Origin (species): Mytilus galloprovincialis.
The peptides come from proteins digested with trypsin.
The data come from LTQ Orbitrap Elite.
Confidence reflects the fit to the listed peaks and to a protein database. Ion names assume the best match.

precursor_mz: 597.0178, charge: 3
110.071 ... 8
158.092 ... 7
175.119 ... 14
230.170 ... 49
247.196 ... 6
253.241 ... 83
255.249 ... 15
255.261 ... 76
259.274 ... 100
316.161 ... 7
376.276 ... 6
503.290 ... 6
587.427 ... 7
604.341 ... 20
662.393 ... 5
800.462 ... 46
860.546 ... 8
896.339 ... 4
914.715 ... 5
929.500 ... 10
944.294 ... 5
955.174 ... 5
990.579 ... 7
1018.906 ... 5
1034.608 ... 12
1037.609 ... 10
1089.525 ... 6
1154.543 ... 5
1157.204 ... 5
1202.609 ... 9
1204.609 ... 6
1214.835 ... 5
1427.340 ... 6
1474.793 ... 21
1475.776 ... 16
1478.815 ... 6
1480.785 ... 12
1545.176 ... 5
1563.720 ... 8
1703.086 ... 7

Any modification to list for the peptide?
Yes, this peptide carries a TMT 6/10/11-plex tag on the N-terminus, a TMT 6/10/11-plex tag on K1 and carbamidomethylation on C3.

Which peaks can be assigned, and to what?
175.119 [y1] | 503.290 [y5] | 604.341 [y6] | 800.462 [y8] | 929.500 [y9] | 1089.525 [y10] | 1202.609 [y11] | 587.427 [b1] | 860.546 [b3] | 158.092 [y1-NH3] | 316.161 [y3-NH3] | 230.170 [whole tag]

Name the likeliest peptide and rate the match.
[+229.1629]-K[+229.1629]LC[+57.0215]EPVTGITGR
Probability: 99%
Also possible: none

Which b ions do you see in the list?
b1 and b3.

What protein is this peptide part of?
Centrosomal protein CEP112 (MGAL_10B069950, A0A8B6F1V5), residues 45 to 56.